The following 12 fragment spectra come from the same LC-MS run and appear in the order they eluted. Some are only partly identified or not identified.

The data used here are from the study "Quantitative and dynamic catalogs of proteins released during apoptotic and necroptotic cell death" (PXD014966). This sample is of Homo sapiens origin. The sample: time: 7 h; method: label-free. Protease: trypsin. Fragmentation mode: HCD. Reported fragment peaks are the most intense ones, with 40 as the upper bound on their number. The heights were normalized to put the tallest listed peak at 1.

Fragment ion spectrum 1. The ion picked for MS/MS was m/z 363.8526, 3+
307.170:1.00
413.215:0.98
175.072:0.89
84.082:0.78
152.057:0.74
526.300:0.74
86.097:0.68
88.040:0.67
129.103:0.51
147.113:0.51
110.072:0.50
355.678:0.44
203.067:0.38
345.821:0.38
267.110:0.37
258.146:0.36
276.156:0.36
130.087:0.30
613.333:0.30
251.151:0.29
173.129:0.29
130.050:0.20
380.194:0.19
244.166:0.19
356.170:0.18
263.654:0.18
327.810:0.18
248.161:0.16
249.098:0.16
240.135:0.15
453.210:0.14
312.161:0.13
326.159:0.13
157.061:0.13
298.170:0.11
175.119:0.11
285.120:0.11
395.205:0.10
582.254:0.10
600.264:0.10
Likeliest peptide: SKEMSLHEK as its M+1 isotope - very strong, 99%
Bond coverage: 5 of 8
Ions assigned:
307.170:1.00 <y5 2+>
413.215:0.98 <y3>
175.072:0.89 <none>
84.082:0.78 <imm(K-NH3)>
152.057:0.74 <none>
526.300:0.74 <y4>
86.097:0.68 <imm(L/I)>
88.040:0.67 <none>
129.103:0.51 <y1-H2O>
147.113:0.51 <y1>
110.072:0.50 <imm(H)>
355.678:0.44 <none>
203.067:0.38 <none>
345.821:0.38 <none>
267.110:0.37 <int(HE)>
258.146:0.36 <y2-H2O>
276.156:0.36 <y2>
130.087:0.30 <y1-NH3>
613.333:0.30 <y5>
251.151:0.29 <int(LH)>
173.129:0.29 <none>
130.050:0.20 <none>
380.194:0.19 <int(LHE)>
244.166:0.19 <none>
356.170:0.18 <none>
263.654:0.18 <y4 2+>
327.810:0.18 <none>
248.161:0.16 <none>
249.098:0.16 <int(HE-H2O)>
240.135:0.15 <none>
453.210:0.14 <none>
312.161:0.13 <none>
326.159:0.13 <none>
157.061:0.13 <none>
298.170:0.11 <none>
175.119:0.11 <none>
285.120:0.11 <none>
395.205:0.10 <y3-H2O>
582.254:0.10 <none>
600.264:0.10 <none>

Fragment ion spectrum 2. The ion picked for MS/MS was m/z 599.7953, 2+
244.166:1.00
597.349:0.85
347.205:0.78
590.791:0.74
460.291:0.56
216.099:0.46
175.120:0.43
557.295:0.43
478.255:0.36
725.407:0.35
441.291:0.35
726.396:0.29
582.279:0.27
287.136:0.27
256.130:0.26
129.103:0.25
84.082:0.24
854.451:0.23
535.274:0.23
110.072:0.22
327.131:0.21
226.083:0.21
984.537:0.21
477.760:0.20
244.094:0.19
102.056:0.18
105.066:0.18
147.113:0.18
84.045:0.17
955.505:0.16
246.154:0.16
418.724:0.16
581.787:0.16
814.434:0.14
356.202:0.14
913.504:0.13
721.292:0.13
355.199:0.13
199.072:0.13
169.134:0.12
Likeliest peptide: ENTQ[Deamidated]QHITAR - moderate, 80%; alternatively ENTQQ[Deamidated]HITAR - very weak, 20%
Too few site-determining ions to place the modification firmly.
Ions assigned for the leading candidate:
244.166:1.00 <none>
597.349:0.85 <y5>
347.205:0.78 <y3>
590.791:0.74 <precursor-H2O 2+>
460.291:0.56 <y4>
216.099:0.46 <a2>
175.120:0.43 <y1>
557.295:0.43 <none>
478.255:0.36 <y8 2+>
725.407:0.35 <y6>
441.291:0.35 <none>
726.396:0.29 <none>
582.279:0.27 <none>
287.136:0.27 <none>
256.130:0.26 <none>
129.103:0.25 <none>
84.082:0.24 <none>
854.451:0.23 <y7>
535.274:0.23 <y9 2+>
110.072:0.22 <imm(H)>
327.131:0.21 <b3-H2O>
226.083:0.21 <b2-H2O>
984.537:0.21 <none>
477.760:0.20 <none>
244.094:0.19 <b2>
102.056:0.18 <a1>
105.066:0.18 <none>
147.113:0.18 <none>
84.045:0.17 <imm(E-H2O)>
955.505:0.16 <y8>
246.154:0.16 <y2>
418.724:0.16 <y7-H2O 2+>
581.787:0.16 <none>
814.434:0.14 <none>
356.202:0.14 <none>
913.504:0.13 <none>
721.292:0.13 <b6-H2O>
355.199:0.13 <none>
199.072:0.13 <none>
169.134:0.12 <none>

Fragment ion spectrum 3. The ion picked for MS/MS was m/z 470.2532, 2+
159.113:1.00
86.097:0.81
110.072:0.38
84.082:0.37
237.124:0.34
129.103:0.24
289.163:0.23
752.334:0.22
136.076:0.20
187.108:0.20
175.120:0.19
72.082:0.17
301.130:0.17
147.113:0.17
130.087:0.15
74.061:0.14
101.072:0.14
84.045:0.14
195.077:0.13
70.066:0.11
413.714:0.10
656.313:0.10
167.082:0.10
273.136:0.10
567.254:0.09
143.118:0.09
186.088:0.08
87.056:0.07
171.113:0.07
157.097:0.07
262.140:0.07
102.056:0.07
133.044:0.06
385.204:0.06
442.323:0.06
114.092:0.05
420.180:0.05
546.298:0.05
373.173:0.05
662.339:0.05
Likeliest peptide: IGIGNHNSK - moderate, 80%
Ions assigned:
159.113:1.00 <none>
86.097:0.81 <imm(L/I)>
110.072:0.38 <imm(H)>
84.082:0.37 <imm(K-NH3)>
237.124:0.34 <none>
129.103:0.24 <y1-H2O>
289.163:0.23 <none>
752.334:0.22 <none>
136.076:0.20 <none>
187.108:0.20 <none>
175.120:0.19 <none>
72.082:0.17 <none>
301.130:0.17 <none>
147.113:0.17 <y1>
130.087:0.15 <y1-NH3>
74.061:0.14 <none>
101.072:0.14 <none>
84.045:0.14 <none>
195.077:0.13 <none>
70.066:0.11 <none>
413.714:0.10 <y8 2+>
656.313:0.10 <y6>
167.082:0.10 <none>
273.136:0.10 <none>
567.254:0.09 <none>
143.118:0.09 <a2>
186.088:0.08 <none>
87.056:0.07 <imm(N)>
171.113:0.07 <b2>
157.097:0.07 <none>
262.140:0.07 <none>
102.056:0.07 <none>
133.044:0.06 <none>
385.204:0.06 <y7 2+>
442.323:0.06 <none>
114.092:0.05 <none>
420.180:0.05 <none>
546.298:0.05 <none>
373.173:0.05 <none>
662.339:0.05 <none>

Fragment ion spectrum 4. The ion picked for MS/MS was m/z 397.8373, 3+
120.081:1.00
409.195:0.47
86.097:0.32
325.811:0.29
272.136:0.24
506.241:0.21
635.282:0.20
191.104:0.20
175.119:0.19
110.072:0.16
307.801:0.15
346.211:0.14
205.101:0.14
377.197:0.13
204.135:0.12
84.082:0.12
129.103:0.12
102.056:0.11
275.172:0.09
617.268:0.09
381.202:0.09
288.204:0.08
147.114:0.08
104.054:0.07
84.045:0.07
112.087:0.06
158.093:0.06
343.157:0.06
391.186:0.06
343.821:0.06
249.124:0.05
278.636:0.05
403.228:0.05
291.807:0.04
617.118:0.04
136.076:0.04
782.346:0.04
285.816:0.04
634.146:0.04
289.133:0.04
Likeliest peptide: ANHEEVLAAGK plus an iron(III) ion in place of three protons (+52.911 Da), site not determined - moderate, 75%
Ions assigned:
120.081:1.00 <none>
409.195:0.47 <none>
86.097:0.32 <imm(L/I)>
325.811:0.29 <none>
272.136:0.24 <none>
506.241:0.21 <none>
635.282:0.20 <none>
191.104:0.20 <none>
175.119:0.19 <none>
110.072:0.16 <imm(H)>
307.801:0.15 <none>
346.211:0.14 <y4>
205.101:0.14 <none>
377.197:0.13 <none>
204.135:0.12 <y2>
84.082:0.12 <imm(K-NH3)>
129.103:0.12 <y1-H2O>
102.056:0.11 <imm(E)>
275.172:0.09 <y3>
617.268:0.09 <none>
381.202:0.09 <none>
288.204:0.08 <none>
147.114:0.08 <y1>
104.054:0.07 <none>
84.045:0.07 <imm(E-H2O)>
112.087:0.06 <none>
158.093:0.06 <a2>
343.157:0.06 <none>
391.186:0.06 <none>
343.821:0.06 <none>
249.124:0.05 <none>
278.636:0.05 <none>
403.228:0.05 <none>
291.807:0.04 <none>
617.118:0.04 <b5-NH3>
136.076:0.04 <none>
782.346:0.04 <none>
285.816:0.04 <none>
634.146:0.04 <b5>
289.133:0.04 <none>

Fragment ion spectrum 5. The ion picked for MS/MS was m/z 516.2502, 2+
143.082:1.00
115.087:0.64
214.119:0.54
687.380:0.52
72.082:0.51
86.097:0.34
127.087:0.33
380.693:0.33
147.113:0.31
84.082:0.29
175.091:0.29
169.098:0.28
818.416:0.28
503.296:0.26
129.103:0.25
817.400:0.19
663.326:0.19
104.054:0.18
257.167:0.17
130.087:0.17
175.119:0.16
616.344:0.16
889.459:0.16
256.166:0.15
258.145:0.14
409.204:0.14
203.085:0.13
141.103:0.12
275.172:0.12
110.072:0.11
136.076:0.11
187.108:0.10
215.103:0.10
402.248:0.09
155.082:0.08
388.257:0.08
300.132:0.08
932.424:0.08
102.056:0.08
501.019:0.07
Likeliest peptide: VDGPC[Carbamidomethyl]TQVR - very strong, 99%
Bond coverage: 7 of 8
Cleavage: one end was not made by the enzyme
Ions assigned:
143.082:1.00 <none>
115.087:0.64 <none>
214.119:0.54 <none>
687.380:0.52 <none>
72.082:0.51 <imm(V)>
86.097:0.34 <none>
127.087:0.33 <none>
380.693:0.33 <y6 2+>
147.113:0.31 <none>
84.082:0.29 <none>
175.091:0.29 <none>
169.098:0.28 <none>
818.416:0.28 <none>
503.296:0.26 <y4>
129.103:0.25 <none>
817.400:0.19 <y7>
663.326:0.19 <y5>
104.054:0.18 <none>
257.167:0.17 <none>
130.087:0.17 <none>
175.119:0.16 <y1>
616.344:0.16 <none>
889.459:0.16 <none>
256.166:0.15 <none>
258.145:0.14 <none>
409.204:0.14 <y7 2+>
203.085:0.13 <none>
141.103:0.12 <none>
275.172:0.12 <none>
110.072:0.11 <none>
136.076:0.11 <none>
187.108:0.10 <a2>
215.103:0.10 <b2>
402.248:0.09 <y3>
155.082:0.08 <none>
388.257:0.08 <none>
300.132:0.08 <none>
932.424:0.08 <y8>
102.056:0.08 <none>
501.019:0.07 <none>

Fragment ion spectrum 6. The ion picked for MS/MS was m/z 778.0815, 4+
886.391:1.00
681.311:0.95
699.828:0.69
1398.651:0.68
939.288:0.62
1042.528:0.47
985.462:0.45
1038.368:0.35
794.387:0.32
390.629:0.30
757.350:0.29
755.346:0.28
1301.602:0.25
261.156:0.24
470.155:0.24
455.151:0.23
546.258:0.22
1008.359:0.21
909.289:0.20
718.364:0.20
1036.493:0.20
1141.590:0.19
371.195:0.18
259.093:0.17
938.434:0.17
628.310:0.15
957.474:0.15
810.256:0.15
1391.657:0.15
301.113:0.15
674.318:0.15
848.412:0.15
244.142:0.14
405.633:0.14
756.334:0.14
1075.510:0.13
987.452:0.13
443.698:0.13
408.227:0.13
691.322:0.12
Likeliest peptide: SRPSEAEEVPVSFDQPPEGSHLPC[Carbamidomethyl]YNK + an iron(III) ion in place of three protons (+52.911 Da) (site open) - weak, 40%
Ions assigned:
886.391:1.00 <y15-NH3 2+>
681.311:0.95 <y5>
699.828:0.69 <y12 2+>
1398.651:0.68 <y12>
939.288:0.62 <b8>
1042.528:0.47 <none>
985.462:0.45 <none>
1038.368:0.35 <b9>
794.387:0.32 <y6>
390.629:0.30 <none>
757.350:0.29 <none>
755.346:0.28 <y13-NH3 2+>
1301.602:0.25 <y11>
261.156:0.24 <y2>
470.155:0.24 <b8 2+>
455.151:0.23 <none>
546.258:0.22 <int(PVSFD)>
1008.359:0.21 <none>
909.289:0.20 <none>
718.364:0.20 <none>
1036.493:0.20 <y18 2+>
1141.590:0.19 <none>
371.195:0.18 <none>
259.093:0.17 <none>
938.434:0.17 <y16 2+>
628.310:0.15 <b6>
957.474:0.15 <none>
810.256:0.15 <b7>
1391.657:0.15 <none>
301.113:0.15 <none>
674.318:0.15 <int(PVSFDQ)>
848.412:0.15 <none>
244.142:0.14 <b2>
405.633:0.14 <b7 2+>
756.334:0.14 <none>
1075.510:0.13 <y9>
987.452:0.13 <none>
443.698:0.13 <none>
408.227:0.13 <none>
691.322:0.12 <y18 3+>

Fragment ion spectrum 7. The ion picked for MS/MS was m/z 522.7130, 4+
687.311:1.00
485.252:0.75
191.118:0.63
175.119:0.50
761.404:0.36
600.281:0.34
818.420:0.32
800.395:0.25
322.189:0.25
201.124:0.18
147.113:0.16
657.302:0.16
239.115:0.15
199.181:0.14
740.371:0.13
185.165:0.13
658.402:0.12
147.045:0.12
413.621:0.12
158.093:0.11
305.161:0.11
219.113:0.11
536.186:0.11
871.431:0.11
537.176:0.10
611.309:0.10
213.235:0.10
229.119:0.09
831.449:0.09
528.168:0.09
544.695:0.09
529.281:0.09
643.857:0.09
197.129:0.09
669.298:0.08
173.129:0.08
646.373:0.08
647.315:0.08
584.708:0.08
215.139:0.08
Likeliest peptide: AFTHTAQYDEAISDYFR plus an iron(III) ion in place of three protons (+52.911 Da), site not determined - strong, 90%
Ions assigned:
687.311:1.00 <y5>
485.252:0.75 <y3>
191.118:0.63 <a2>
175.119:0.50 <y1>
761.404:0.36 <none>
600.281:0.34 <y4>
818.420:0.32 <none>
800.395:0.25 <y6>
322.189:0.25 <y2>
201.124:0.18 <int(IS)>
147.113:0.16 <none>
657.302:0.16 <none>
239.115:0.15 <int(TH)>
199.181:0.14 <none>
740.371:0.13 <none>
185.165:0.13 <none>
658.402:0.12 <none>
147.045:0.12 <none>
413.621:0.12 <none>
158.093:0.11 <y1-NH3>
305.161:0.11 <y2-NH3>
219.113:0.11 <b2>
536.186:0.11 <none>
871.431:0.11 <y7>
537.176:0.10 <none>
611.309:0.10 <none>
213.235:0.10 <none>
229.119:0.09 <none>
831.449:0.09 <none>
528.168:0.09 <none>
544.695:0.09 <none>
529.281:0.09 <none>
643.857:0.09 <none>
197.129:0.09 <none>
669.298:0.08 <y5-H2O>
173.129:0.08 <int(IS-CO)>
646.373:0.08 <none>
647.315:0.08 <none>
584.708:0.08 <y9 2+>
215.139:0.08 <none>

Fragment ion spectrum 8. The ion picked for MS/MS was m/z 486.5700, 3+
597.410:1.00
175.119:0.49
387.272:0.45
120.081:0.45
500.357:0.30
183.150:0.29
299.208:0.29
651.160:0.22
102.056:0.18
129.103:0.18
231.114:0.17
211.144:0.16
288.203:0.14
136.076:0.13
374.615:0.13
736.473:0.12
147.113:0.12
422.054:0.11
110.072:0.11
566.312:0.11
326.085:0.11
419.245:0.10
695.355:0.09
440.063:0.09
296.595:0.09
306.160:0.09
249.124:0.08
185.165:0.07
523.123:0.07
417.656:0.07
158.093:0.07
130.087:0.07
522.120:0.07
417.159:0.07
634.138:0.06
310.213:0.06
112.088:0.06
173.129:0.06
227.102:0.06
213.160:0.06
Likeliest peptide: NPEQEPIPIVLR and an iron(III) ion in place of three protons (+52.911 Da), position not fixed by the fragments - strong, 90%
Ions assigned:
597.410:1.00 <y5>
175.119:0.49 <y1>
387.272:0.45 <y3>
120.081:0.45 <none>
500.357:0.30 <y4>
183.150:0.29 <int(PI-CO)>
299.208:0.29 <y5 2+>
651.160:0.22 <b5>
102.056:0.18 <imm(E)>
129.103:0.18 <none>
231.114:0.17 <none>
211.144:0.16 <int(PI)>
288.203:0.14 <y2>
136.076:0.13 <none>
374.615:0.13 <none>
736.473:0.12 <none>
147.113:0.12 <none>
422.054:0.11 <int(E[Cation:Fe]QE-H2O)>
110.072:0.11 <none>
566.312:0.11 <none>
326.085:0.11 <none>
419.245:0.10 <none>
695.355:0.09 <none>
440.063:0.09 <int(E[Cation:Fe]QE)>
296.595:0.09 <none>
306.160:0.09 <none>
249.124:0.08 <none>
185.165:0.07 <int(IV-CO)>
523.123:0.07 <none>
417.656:0.07 <none>
158.093:0.07 <y1-NH3>
130.087:0.07 <none>
522.120:0.07 <b4>
417.159:0.07 <none>
634.138:0.06 <b5-NH3>
310.213:0.06 <int(PIV)>
112.088:0.06 <imm(R-NH3)>
173.129:0.06 <none>
227.102:0.06 <int(EP)>
213.160:0.06 <int(IV)>

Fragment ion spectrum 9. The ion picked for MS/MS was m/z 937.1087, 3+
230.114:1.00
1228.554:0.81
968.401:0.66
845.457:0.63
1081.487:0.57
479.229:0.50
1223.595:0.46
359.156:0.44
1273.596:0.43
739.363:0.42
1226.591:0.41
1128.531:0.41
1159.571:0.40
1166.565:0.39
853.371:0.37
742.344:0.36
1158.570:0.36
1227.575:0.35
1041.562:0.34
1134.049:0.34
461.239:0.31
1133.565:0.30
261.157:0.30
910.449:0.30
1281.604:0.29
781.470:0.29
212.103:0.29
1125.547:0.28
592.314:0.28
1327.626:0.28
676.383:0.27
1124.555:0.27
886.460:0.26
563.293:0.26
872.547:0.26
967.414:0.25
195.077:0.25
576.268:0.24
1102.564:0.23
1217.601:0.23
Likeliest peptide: TQEPTQQHFSVAQVFLN[Deamidated]NYDAENK - strong, 90%
Bond coverage: 10 of 23
Ions assigned:
230.114:1.00 <b2>
1228.554:0.81 <y10>
968.401:0.66 <y8>
845.457:0.63 <none>
1081.487:0.57 <y9>
479.229:0.50 <none>
1223.595:0.46 <none>
359.156:0.44 <b3>
1273.596:0.43 <none>
739.363:0.42 <none>
1226.591:0.41 <none>
1128.531:0.41 <none>
1159.571:0.40 <none>
1166.565:0.39 <none>
853.371:0.37 <y7>
742.344:0.36 <none>
1158.570:0.36 <none>
1227.575:0.35 <none>
1041.562:0.34 <none>
1134.049:0.34 <none>
461.239:0.31 <y4>
1133.565:0.30 <none>
261.157:0.30 <y2>
910.449:0.30 <none>
1281.604:0.29 <y22-H2O 2+>
781.470:0.29 <none>
212.103:0.29 <b2-H2O>
1125.547:0.28 <none>
592.314:0.28 <none>
1327.626:0.28 <y11>
676.383:0.27 <none>
1124.555:0.27 <none>
886.460:0.26 <none>
563.293:0.26 <none>
872.547:0.26 <none>
967.414:0.25 <none>
195.077:0.25 <none>
576.268:0.24 <y5>
1102.564:0.23 <none>
1217.601:0.23 <none>

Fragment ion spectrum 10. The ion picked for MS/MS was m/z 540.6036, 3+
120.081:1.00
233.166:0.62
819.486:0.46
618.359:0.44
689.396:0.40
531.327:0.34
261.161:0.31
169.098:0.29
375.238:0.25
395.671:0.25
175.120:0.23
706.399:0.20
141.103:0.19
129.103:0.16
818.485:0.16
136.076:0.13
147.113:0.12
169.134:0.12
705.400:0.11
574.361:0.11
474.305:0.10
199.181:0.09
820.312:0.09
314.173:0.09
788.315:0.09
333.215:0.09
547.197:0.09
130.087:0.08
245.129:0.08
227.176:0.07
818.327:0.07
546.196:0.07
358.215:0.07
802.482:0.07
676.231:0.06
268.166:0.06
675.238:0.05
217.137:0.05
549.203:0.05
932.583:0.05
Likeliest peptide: APVPASELLASGVLSR and an iron(III) ion in place of three protons (+52.911 Da), position not fixed by the fragments - strong, 90%
Ions assigned:
120.081:1.00 <none>
233.166:0.62 <none>
819.486:0.46 <none>
618.359:0.44 <y6>
689.396:0.40 <y7>
531.327:0.34 <y5>
261.161:0.31 <none>
169.098:0.29 <b2>
375.238:0.25 <y3>
395.671:0.25 <none>
175.120:0.23 <y1>
706.399:0.20 <none>
141.103:0.19 <a2>
129.103:0.16 <none>
818.485:0.16 <none>
136.076:0.13 <none>
147.113:0.12 <none>
169.134:0.12 <none>
705.400:0.11 <none>
574.361:0.11 <none>
474.305:0.10 <y4>
199.181:0.09 <none>
820.312:0.09 <none>
314.173:0.09 <none>
788.315:0.09 <none>
333.215:0.09 <none>
547.197:0.09 <none>
130.087:0.08 <none>
245.129:0.08 <none>
227.176:0.07 <none>
818.327:0.07 <b8>
546.196:0.07 <none>
358.215:0.07 <none>
802.482:0.07 <y8>
676.231:0.06 <none>
268.166:0.06 <b3>
675.238:0.05 <none>
217.137:0.05 <none>
549.203:0.05 <none>
932.583:0.05 <none>

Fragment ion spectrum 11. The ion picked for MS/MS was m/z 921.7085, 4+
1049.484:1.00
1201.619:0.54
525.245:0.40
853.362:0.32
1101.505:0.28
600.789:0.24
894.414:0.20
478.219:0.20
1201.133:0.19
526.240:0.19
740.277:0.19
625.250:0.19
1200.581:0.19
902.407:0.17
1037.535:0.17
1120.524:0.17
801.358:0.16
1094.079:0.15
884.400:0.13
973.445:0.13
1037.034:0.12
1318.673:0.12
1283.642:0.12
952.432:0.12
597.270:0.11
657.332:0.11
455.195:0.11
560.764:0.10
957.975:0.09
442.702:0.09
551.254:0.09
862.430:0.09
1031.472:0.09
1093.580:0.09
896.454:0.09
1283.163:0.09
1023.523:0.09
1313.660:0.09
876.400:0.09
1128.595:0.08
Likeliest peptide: not identified

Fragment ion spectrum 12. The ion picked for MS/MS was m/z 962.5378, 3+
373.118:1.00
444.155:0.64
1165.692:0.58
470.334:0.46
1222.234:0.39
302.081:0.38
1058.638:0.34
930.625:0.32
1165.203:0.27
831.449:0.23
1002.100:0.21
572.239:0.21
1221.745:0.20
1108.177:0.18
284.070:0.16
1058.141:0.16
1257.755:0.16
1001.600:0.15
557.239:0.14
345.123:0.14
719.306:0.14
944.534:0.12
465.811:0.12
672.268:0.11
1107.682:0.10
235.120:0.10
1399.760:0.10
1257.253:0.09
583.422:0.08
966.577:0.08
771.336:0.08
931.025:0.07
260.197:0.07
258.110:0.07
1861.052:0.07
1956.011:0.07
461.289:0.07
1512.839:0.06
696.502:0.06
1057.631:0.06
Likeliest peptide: C[Pyro-carbamidomethyl]SAAALDVLANVFREELLPHLLPLLK - weak, 40%
Ions assigned:
373.118:1.00 <b4>
444.155:0.64 <b5>
1165.692:0.58 <none>
470.334:0.46 <y4>
1222.234:0.39 <none>
302.081:0.38 <b3>
1058.638:0.34 <y18 2+ 13C>
930.625:0.32 <y8>
1165.203:0.27 <y20 2+>
831.449:0.23 <none>
1002.100:0.21 <y17 2+ 13C>
572.239:0.21 <none>
1221.745:0.20 <y21 2+>
1108.177:0.18 <y19 2+ 13C>
284.070:0.16 <b3-H2O>
1058.141:0.16 <y18 2+>
1257.755:0.16 <y22 2+ 13C>
1001.600:0.15 <y17 2+>
557.239:0.14 <b6>
345.123:0.14 <a4>
719.306:0.14 <none>
944.534:0.12 <none>
465.811:0.12 <y8 2+>
672.268:0.11 <b7>
1107.682:0.10 <y19 2+>
235.120:0.10 <int(PH)>
1399.760:0.10 <none>
1257.253:0.09 <y22 2+>
583.422:0.08 <y5>
966.577:0.08 <none>
771.336:0.08 <b8>
931.025:0.07 <none>
260.197:0.07 <y2>
258.110:0.07 <none>
1861.052:0.07 <none>
1956.011:0.07 <b18>
461.289:0.07 <int(LLPH)>
1512.839:0.06 <none>
696.502:0.06 <y6>
1057.631:0.06 <none>